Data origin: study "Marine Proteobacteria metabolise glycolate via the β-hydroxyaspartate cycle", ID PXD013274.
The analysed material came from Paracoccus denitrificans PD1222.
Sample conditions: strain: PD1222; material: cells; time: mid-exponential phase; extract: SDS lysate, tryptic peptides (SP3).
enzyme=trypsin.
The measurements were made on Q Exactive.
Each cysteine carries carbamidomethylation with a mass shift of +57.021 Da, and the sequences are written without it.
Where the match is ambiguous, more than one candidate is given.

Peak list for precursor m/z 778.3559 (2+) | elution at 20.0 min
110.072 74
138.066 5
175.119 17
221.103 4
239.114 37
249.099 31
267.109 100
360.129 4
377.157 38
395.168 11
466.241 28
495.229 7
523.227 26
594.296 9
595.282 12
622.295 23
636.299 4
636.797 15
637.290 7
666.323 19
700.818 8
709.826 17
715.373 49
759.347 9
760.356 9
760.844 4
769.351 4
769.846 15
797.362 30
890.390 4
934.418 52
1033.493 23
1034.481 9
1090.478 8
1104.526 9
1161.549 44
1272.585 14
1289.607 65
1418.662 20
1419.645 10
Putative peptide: HEQGAVHMAEGYAR, confident
Modified residues: none | Calculated mass: 1554.6998 Da | Error: -1.6 ppm | Intensity explained: 88% | Cleavages seen: 11 of 13 | Source protein: Acetolactate synthase (Pden_2169, A1B417) | Residues: 42-55 | Precursor neutral mass: 1554.697 Da | Order not fixed by the main ion series: G11-A13
Annotation:
110.072  Imm-H
175.119  y1
239.114  a2
249.099  b2-H2O
267.109  b2
377.157  b3-H2O
395.168  b3
466.241  y4
495.229  a5
523.227  b5
594.296  a6
595.282  y5
622.295  b6
636.299  y12-H2O^2
636.797  y12-NH3^2
666.323  y6
700.818  y13-H2O^2
709.826  y13^2
759.347  b7
769.351  parent-H2O^2
769.846  parent-NH3^2
797.362  y7
890.390  b8
934.418  y8
1033.493  y9
1090.478  b10
1104.526  y10
1161.549  y11
1272.585  y12-NH3
1289.607  y12
1418.662  y13